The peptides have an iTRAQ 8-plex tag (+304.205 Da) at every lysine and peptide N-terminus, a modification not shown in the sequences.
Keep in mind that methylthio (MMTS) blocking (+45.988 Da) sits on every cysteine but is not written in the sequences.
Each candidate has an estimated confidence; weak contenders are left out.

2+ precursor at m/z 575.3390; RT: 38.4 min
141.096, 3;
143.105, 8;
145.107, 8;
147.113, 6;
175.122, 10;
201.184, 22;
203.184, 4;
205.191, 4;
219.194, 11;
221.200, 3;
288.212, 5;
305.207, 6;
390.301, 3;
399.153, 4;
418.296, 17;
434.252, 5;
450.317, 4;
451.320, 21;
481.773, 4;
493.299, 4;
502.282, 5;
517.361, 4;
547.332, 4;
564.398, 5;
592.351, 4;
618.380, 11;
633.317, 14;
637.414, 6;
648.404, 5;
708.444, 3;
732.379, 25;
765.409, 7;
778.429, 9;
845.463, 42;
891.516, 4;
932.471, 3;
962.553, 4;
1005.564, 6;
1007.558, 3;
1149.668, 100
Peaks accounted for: 175.122: y1, 502.282: y5, 633.317: y6, 732.379: y7, 418.296: b1, 517.361: b2, 648.404: b3, 390.301: a1, 1149.668: p
Ranking:
1) LVMAAANR [almost certain]
Mods: only the fixed ones
Elemental formula: C42[13C]7H88N15[15N]O13S
Calculated monoisotopic mass: 1148.6643 Da
Cleavages seen: 4 of 7
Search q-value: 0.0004
From protein: Trifunctional enzyme subunit beta, mitochondrial (HADHB, P55084)
Location: 437-444
Organism: Homo sapiens
Order taken from the database: A4-N7

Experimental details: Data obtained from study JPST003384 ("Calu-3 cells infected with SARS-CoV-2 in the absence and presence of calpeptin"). The sample analysed here came from Homo sapiens. The sample: strain: Calu-3; material: cells. Enzyme used for proteolysis: trypsin. Acquisition was done on TripleTOF 5600.